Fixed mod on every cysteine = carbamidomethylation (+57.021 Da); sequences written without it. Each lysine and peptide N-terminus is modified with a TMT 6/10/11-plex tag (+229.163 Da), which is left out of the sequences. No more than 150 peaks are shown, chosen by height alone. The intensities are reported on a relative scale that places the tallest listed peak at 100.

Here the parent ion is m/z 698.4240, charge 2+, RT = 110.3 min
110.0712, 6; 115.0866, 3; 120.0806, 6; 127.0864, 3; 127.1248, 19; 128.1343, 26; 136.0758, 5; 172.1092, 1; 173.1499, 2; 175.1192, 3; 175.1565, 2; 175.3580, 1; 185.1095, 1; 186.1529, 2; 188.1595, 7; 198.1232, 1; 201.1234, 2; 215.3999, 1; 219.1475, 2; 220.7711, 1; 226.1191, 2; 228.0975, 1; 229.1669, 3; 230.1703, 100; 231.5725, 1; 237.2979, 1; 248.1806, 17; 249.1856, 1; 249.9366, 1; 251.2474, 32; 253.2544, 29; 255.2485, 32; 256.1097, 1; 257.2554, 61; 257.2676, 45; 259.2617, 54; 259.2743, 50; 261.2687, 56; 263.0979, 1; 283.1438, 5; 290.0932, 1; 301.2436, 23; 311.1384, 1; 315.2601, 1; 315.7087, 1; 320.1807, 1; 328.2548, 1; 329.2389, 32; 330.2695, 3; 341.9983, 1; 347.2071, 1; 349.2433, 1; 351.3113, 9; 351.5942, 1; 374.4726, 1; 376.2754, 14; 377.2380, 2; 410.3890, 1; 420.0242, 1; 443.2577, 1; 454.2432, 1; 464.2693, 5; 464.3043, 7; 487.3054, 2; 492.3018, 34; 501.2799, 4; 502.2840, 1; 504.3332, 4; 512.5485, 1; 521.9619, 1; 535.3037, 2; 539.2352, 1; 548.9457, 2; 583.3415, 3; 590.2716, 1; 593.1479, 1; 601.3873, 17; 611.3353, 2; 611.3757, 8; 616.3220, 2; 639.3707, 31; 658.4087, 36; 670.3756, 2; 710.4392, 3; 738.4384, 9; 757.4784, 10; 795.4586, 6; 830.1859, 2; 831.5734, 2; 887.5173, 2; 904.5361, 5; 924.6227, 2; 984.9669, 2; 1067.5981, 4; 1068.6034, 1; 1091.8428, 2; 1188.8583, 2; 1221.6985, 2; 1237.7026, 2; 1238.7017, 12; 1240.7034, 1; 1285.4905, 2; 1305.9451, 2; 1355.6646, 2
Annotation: F immonium (120.0806), reporter (127.1248), reporter (128.1343), Y immonium (136.0758), whole tag (230.1703), a1 (301.2436), b1 (329.2389), y1 (376.2754), a2 (464.3043), y2-NH3 (487.3054), b2 (492.3018), y2 (504.3332), y3 (601.3873), a3 (611.3757), b3 (639.3707), y4 (658.4087), a4 (710.4392), b4 (738.4384), y5 (757.4784), b5 (795.4586), y6-NH3 (887.5173)
Best match: VYFVGPQK
Probability correct: 0.99
Mods: only the fixed ones | Mass error: +0.5 ppm | Bonds covered: 7 of 7 | From protein: Vitellogenin domain-containing protein (MGAL_10B068583, A0A8B6DJL7) | Species: Mytilus galloprovincialis | Stretches of unproven order: none

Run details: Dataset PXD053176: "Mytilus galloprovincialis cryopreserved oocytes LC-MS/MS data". The sample analysed here came from Mytilus galloprovincialis. Conditions of this sample: material: oocytes; multiplexed conditions: seawater control, DMSO 1.5 M, ethylene glycol 1.5 M, each cryoprotectant with flash freezing or monitored slow freezing; fraction: 8. For digestion, trypsin was used. Recorded on LTQ Orbitrap Elite.